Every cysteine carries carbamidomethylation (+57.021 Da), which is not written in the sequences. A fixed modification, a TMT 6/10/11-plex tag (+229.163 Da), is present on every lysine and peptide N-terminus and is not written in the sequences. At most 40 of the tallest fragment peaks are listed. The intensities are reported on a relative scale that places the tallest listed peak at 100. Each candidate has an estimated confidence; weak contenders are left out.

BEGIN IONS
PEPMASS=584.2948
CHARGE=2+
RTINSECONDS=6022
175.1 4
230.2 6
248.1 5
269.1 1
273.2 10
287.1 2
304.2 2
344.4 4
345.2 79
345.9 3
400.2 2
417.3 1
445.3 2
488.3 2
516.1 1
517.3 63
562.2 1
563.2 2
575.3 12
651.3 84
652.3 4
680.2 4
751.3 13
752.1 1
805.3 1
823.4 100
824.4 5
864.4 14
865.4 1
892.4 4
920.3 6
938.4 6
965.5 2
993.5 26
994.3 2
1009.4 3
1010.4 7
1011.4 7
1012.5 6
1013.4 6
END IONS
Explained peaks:
| m/z | ion |
|---|---|
| 175.1 | y1 |
| 304.2 | y2 |
| 417.3 | y3 |
| 651.3 | y5 |
| 823.4 | y7 |
| 345.2 | b1 |
| 517.3 | b3 |
| 680.2 | b4 |
| 751.3 | b5 |
| 864.4 | b6 |
| 993.5 | b7 |
| 965.5 | a7 |
| 575.3 | prec-H2O++ |
| 824.4 | y7 isotope |
| 865.4 | b6 isotope |
| 994.3 | b7 isotope |
Potential peptides:
1. N[+0.9840]GDYALER (confidence 0.99)
Modifications: deamidation on N1; Molecular formula: C47[13C]4H79N12[15N]O18; Intensity explained: 82%; Backbone bonds with an ion: 6 of 7; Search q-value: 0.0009; Order not fixed by the main ion series: G2-D3

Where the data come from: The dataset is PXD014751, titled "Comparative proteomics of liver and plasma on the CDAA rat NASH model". The sample is from Rattus norvegicus. Conditions of this sample: strain: Han Wistar (RjHan:WI); time: 12 weeks on diet; diet: CDAA and CSAA animals mixed in one TMT plex. Enzymatic digestion was performed using trypsin. The measurements used Orbitrap Fusion Lumos as the mass spectrometer and CID for fragmentation. MS2 resolution: low (0.5 m/z tolerance).